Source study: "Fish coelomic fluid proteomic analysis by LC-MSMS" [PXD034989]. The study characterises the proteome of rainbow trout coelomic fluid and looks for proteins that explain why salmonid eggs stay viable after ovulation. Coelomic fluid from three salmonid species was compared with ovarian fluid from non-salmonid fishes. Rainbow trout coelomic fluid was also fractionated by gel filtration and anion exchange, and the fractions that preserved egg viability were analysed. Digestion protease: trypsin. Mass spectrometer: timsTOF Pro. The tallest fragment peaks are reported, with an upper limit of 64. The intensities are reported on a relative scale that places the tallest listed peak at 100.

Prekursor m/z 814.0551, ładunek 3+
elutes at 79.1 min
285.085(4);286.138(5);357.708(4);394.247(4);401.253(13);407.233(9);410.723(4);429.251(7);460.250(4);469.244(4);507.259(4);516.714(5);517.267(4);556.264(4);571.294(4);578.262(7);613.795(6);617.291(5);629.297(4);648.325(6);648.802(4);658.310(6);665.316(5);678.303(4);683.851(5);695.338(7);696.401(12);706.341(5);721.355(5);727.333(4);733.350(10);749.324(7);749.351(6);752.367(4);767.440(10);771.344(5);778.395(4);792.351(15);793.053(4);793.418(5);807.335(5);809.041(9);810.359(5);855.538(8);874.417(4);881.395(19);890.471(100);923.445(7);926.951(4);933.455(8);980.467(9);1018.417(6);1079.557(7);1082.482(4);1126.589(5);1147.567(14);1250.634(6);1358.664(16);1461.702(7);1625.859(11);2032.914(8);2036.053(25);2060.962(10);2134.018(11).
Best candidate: ELHSEVDAVFSYENHLYM[+15.9949]IK
Posterior probability: 90%
Modifications: oxidation on M18; Elemental formula: C110H162N26O35S; Calculated monoisotopic mass: 2439.1417 Da; Intensity explained: 22%; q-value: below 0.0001; Measured neutral mass: 2439.143 Da; Order not shown by the fragments: E1-L2, S4-V6, F10-S11, Y12-N14, H15-Y17, M18-K20
Fragment annotation: 407.23 y3; 410.72 y6^2; 578.26 b5-H2O; 613.80 y9^2; 648.80 y10-NH3^2; 695.34 b6; 733.35 y18^3; 792.35 b7-H2O; 810.36 b7; 881.40 b8; 980.47 b9; 1082.48 b18-NH3^2; 2060.96 y17; 2134.02 y18-CH4SO